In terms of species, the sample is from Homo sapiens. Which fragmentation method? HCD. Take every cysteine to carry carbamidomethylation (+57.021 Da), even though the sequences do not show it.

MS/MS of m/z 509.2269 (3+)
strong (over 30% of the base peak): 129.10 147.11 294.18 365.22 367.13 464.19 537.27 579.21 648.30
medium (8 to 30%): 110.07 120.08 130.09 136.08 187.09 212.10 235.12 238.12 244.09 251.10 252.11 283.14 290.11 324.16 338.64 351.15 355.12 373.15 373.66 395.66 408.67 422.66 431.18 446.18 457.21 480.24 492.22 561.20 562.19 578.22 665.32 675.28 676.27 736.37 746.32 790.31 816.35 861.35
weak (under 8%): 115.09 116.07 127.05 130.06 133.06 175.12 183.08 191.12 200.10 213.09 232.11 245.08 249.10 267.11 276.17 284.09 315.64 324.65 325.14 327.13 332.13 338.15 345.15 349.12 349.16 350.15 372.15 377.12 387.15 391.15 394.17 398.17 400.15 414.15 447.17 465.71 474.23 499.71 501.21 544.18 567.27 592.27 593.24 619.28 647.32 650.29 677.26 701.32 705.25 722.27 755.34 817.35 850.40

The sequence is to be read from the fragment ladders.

Precursor m/z 509.2269, charge 3+, neutral mass 1524.659 Da.

y series read C-terminus first; origin at water plus a proton (19.018):
y1 147.11: +128.09 = K
y2 294.18: +147.07 = F
y3 365.22: +71.04 = A
y4 480.24: +115.02 = D
y5 537.27: +57.03 = G
y6 665.32: +128.05 = Q
y7 736.37: +71.05 = A
y8 850.40: +114.03 = N
From the end of the y ladder to the whole peptide (MH+): 675.27 = residues left unassigned

b ladder from the N-terminus, baseline proton = 1.007:
b2 213.09: +212.08 = a mass that would fit D + P
b3 350.15: +137.06 = H
b4 464.19: +114.04 = N
b5 579.21: +115.02 = D
b6 676.27: +97.06 = P
b7 790.31: +114.04 = N
b8 861.35: +71.04 = A

Result: <gap 212.08>HNDPNAQGDAFK, incomplete where a mass is shown.

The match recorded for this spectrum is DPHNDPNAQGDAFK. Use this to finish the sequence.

212.08 Da is DP, whose residues add up to 212.080.
Whole peptide: calculated 1524.659 Da, measured 1524.659.

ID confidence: 99%
Ion assignments: 110.07 (immonium H); 120.08 (immonium F); 129.10 (y(1)-H2O); 130.09 (y(1)-NH3); 147.11 (y(1)); 200.10 (int(AQ)); 212.10 (int(PN)); 213.09 (b(2)); 235.12 (int(PH)); 244.09 (int(GDA)); 252.11 (int(HN)); 276.17 (y(2)-H2O); 283.14 (int(PNA)); 290.11 (b(5)^2); 294.18 (y(2)); 324.16 (y(6)-H2O^2); 324.65 (y(6)-NH3^2); 327.13 (int(NDP)); 332.13 (b(3)-H2O); 338.64 (b(6)^2); 349.16 (int(PHN)); 350.15 (b(3)); 365.22 (y(3)); 367.13 (int(HND)); 372.15 (int(AQGD)); 387.15 (b(7)-NH3^2); 395.66 (b(7)^2); 398.17 (int(DPNA)); 422.66 (b(8)-NH3^2); 431.18 (b(8)^2); 446.18 (b(4)-H2O); 464.19 (b(4)); 465.71 (y(9)-NH3^2); 474.23 (y(9)^2); 480.24 (y(4)); 537.27 (y(5)); 561.20 (b(5)-H2O); 562.19 (b(5)-NH3); 579.21 (b(5)); 648.30 (y(6)-NH3); 665.32 (y(6)); 675.28 (int(PHNDPN)); 676.27 (b(6)); 736.37 (y(7)); 790.31 (b(7)); 850.40 (y(8)); 861.35 (b(8))